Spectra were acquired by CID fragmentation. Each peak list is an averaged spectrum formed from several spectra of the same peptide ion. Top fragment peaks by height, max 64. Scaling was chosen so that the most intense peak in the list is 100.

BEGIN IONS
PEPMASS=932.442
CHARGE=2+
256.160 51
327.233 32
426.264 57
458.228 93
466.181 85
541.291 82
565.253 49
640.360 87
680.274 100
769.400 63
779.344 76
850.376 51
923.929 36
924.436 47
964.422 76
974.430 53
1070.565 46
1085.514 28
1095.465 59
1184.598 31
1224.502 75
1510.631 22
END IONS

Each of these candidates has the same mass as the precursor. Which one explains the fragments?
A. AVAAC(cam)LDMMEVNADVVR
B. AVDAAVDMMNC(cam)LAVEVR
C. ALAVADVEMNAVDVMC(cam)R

C; ALAVADVEMNAVDVMC(cam)R. Ion matches (b and y): 0 for A, 0 for B and 15 for C.

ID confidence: very strong, 99%
Identified fragments: 256.160: b3 | 426.264: b5 | 466.181: y3 | 541.291: b6 | 565.253: y4 | 640.360: b7 | 680.274: y5 | 769.400: b8 | 779.344: y6 | 850.376: y7 | 923.929: precursor-NH3++ | 924.436: precursor-NH3++ iso1 | 964.422: y8 | 1085.514: b11 | 1095.465: y9 | 1184.598: b12 | 1224.502: y10